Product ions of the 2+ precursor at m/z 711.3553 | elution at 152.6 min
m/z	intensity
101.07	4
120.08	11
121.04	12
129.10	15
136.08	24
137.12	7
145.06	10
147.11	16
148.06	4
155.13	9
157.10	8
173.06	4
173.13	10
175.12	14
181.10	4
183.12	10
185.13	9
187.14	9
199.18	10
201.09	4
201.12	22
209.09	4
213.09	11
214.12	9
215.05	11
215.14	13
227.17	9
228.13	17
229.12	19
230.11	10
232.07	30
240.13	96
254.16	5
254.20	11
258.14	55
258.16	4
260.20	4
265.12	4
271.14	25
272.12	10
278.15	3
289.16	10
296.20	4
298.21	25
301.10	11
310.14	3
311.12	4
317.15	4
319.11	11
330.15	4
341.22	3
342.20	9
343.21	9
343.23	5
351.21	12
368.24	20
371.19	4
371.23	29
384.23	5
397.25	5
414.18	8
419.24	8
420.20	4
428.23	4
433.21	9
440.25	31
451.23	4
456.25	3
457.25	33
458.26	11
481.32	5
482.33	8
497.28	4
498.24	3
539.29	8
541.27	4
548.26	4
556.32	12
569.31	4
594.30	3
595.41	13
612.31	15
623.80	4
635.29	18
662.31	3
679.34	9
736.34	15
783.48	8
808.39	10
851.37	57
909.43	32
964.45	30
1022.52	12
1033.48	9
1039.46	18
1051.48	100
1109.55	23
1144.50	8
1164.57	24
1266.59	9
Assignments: 101.07 = imm. Q, 145.06 = b1, 175.12 = y1, 240.13 = b2-18, 258.14 = b2, 289.16 = y2, 317.15 = int. TSQ, 343.23 = a3, 371.23 = b3, 420.20 = y3, 440.25 = b4-18, 458.26 = b4, 548.26 = y4, 635.29 = y5, 736.34 = y6, 851.37 = y7, 964.45 = y8, 1033.48 = y9-18, 1051.48 = y9, 1164.57 = y10
Top hit: [Carbamyl]-TIISLDTSQMNR (firm)
Elemental formula: C57H100N18O22S; Theoretical neutral mass: 1420.6980 Da; Source protein: Alkyldihydroxyacetonephosphate synthase, peroxisomal (AGPS, O00116); Neutral mass: 1420.696 Da

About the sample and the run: The sample analysed here came from Homo sapiens. Experimental condition: material: cells; strain: 143B.TK- and its rho0 derivative (mixed); method: SILAC labelling, Q Exactive; silac mix: rho0 cells versus parental 143B.TK- cells. Cleaved with trypsin. Peptides were fragmented with HCD.